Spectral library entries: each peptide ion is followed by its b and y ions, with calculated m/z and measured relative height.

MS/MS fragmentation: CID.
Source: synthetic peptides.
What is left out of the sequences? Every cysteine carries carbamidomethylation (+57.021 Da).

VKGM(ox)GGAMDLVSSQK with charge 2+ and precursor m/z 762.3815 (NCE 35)
    228.171 (9) <b(2)>
    275.171 (5) <y(2)>
    285.192 (7) <b(3)>
    309.157 (1) <b(7)++>
    362.203 (13) <y(3)>
    432.191 (10) <b(9)++>
    432.228 (10) <b(4)>
    449.235 (54) <y(4)>
    454.231 (3) <y(8)++>
    489.249 (7) <b(5)>
    518.261 (8) <y(10)++>
    538.267 (4) <b(11)++>
    546.270 (11) <b(6)>
    548.304 (29) <y(5)>
    581.783 (9) <b(12)++>
    617.308 (17) <b(7)>
    620.289 (4) <y(12)++>
    625.299 (7) <b(13)++>
    648.800 (18) <y(13)++>
    661.388 (73) <y(6)>
    689.329 (59) <b(14)++>
    712.847 (100) <y(14)++>
    748.348 (19) <b(8)>
    776.415 (21) <y(7)>
    863.375 (39) <b(9)>
    907.455 (32) <y(8)>
    976.459 (47) <b(10)>
    978.492 (21) <y(9)>
    1035.514 (30) <y(10)>
    1075.527 (50) <b(11)>
    1092.535 (53) <y(11)>
    1162.559 (11) <b(12)>
    1239.571 (14) <y(12)>
    1249.592 (10) <b(13)>
    1296.592 (96) <y(13)>
    1377.650 (24) <b(14)>

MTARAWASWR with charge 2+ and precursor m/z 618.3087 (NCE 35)
    175.119 (7) <y(1)>
    233.095 (8) <b(2)>
    266.139 (2) <b(5)++>
    304.133 (2) <b(3)>
    353.177 (1) <y(5)++>
    359.179 (8) <b(6)++>
    361.198 (13) <y(2)>
    394.697 (2) <b(7)++>
    438.213 (3) <b(8)++>
    448.230 (23) <y(3)>
    460.234 (29) <b(4)>
    466.746 (10) <y(7)++>
    502.265 (32) <y(8)++>
    519.267 (69) <y(4)>
    531.253 (21) <b(9)++>
    531.271 (21) <b(5)>
    552.789 (16) <y(9)++>
    705.347 (60) <y(5)>
    717.350 (34) <b(6)>
    776.384 (100) <y(6)>
    788.387 (47) <b(7)>
    875.419 (50) <b(8)>
    932.485 (7) <y(7)>
    1003.522 (3) <y(8)>
    1061.499 (56) <b(9)>
    1104.570 (1) <y(9)>

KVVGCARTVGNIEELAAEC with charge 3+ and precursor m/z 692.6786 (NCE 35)
    228.171 (1) <b(2)>
    308.091 (5) <y(2)>
    308.168 (5) <b(6)++>
    327.239 (1) <b(3)>
    379.128 (6) <y(3)>
    384.261 (1) <b(4)>
    386.218 (1) <b(7)++>
    436.742 (1) <b(8)++>
    450.165 (3) <y(4)>
    486.276 (1) <b(9)++>
    544.291 (1) <b(5)>
    563.249 (2) <y(5)>
    571.809 (1) <b(11)++>
    615.328 (1) <b(6)>
    628.351 (4) <b(12)++>
    692.292 (1) <y(6)>
    692.872 (1) <b(13)++>
    731.354 (1) <y(13)++>
    757.393 (7) <b(14)++>
    771.429 (1) <b(7)>
    813.935 (21) <b(15)++>
    821.335 (2) <y(7)>
    846.888 (1) <y(15)++>
    849.454 (47) <b(16)++>
    872.477 (1) <b(8)>
    875.398 (1) <y(16)++>
    884.972 (65) <b(17)++>
    934.419 (1) <y(8)>
    949.494 (100) <b(18)++>
    971.545 (1) <b(9)>
    974.467 (1) <y(18)++>
    1028.567 (1) <b(10)>
    1048.462 (1) <y(9)>
    1105.483 (1) <y(10)>
    1142.610 (1) <b(11)>
    1204.551 (1) <y(11)>
    1255.694 (1) <b(12)>
    1305.599 (1) <y(12)>
    1384.737 (1) <b(13)>

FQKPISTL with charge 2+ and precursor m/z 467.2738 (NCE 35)
    132.102 (1) <y(1)>
    233.150 (12) <y(2)>
    251.145 (1) <b(4)++>
    276.134 (54) <b(2)>
    320.182 (5) <y(3)>
    351.203 (1) <b(6)++>
    393.740 (5) <y(7)++>
    401.727 (33) <b(7)++>
    404.229 (6) <b(3)>
    433.266 (1) <y(4)>
    501.282 (1) <b(4)>
    530.318 (20) <y(5)>
    614.366 (17) <b(5)>
    658.413 (100) <y(6)>
    701.398 (14) <b(6)>
    786.472 (5) <y(7)>
    802.446 (14) <b(7)>

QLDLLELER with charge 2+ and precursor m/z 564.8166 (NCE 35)
    175.119 (4) <y(1)>
    242.150 (6) <b(2)>
    304.162 (20) <y(2)>
    330.190 (1) <y(5)++>
    357.177 (4) <b(3)>
    386.732 (2) <y(6)++>
    417.246 (50) <y(3)>
    444.245 (3) <y(7)++>
    470.261 (5) <b(4)>
    500.787 (1) <y(8)++>
    546.288 (100) <y(4)>
    583.345 (4) <b(5)>
    659.372 (72) <y(5)>
    712.388 (3) <b(6)>
    772.456 (12) <y(6)>
    825.472 (2) <b(7)>
    887.483 (35) <y(7)>
    954.514 (2) <b(8)>
    1000.567 (1) <y(8)>

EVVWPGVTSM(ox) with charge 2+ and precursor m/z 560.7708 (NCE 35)
    166.053 (10) <y(1)>
    229.118 (7) <b(2)>
    253.085 (8) <y(2)>
    328.187 (13) <b(3)>
    354.133 (38) <y(3)>
    453.201 (22) <y(4)>
    510.223 (8) <y(5)>
    514.266 (54) <b(4)>
    607.276 (100) <y(6)>
    611.319 (3) <b(5)>
    668.340 (2) <b(6)>
    767.409 (52) <b(7)>
    793.355 (21) <y(7)>
    868.456 (8) <b(8)>
    892.423 (2) <y(8)>
    955.488 (22) <b(9)>
    991.492 (1) <y(9)>

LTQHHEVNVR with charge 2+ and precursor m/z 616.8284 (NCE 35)
    175.119 (2) <y(1)>
    215.139 (2) <b(2)>
    274.187 (6) <y(2)>
    377.204 (10) <y(6)++>
    388.230 (19) <y(3)>
    445.733 (54) <y(7)++>
    480.238 (38) <b(8)++>
    480.257 (38) <b(4)>
    487.299 (66) <y(4)>
    509.762 (23) <y(8)++>
    560.286 (29) <y(9)++>
    746.358 (17) <b(6)>
    753.400 (100) <y(6)>
    845.426 (16) <b(7)>
    890.459 (66) <y(7)>
    959.469 (5) <b(8)>
    1018.518 (2) <y(8)>
    1058.538 (10) <b(9)>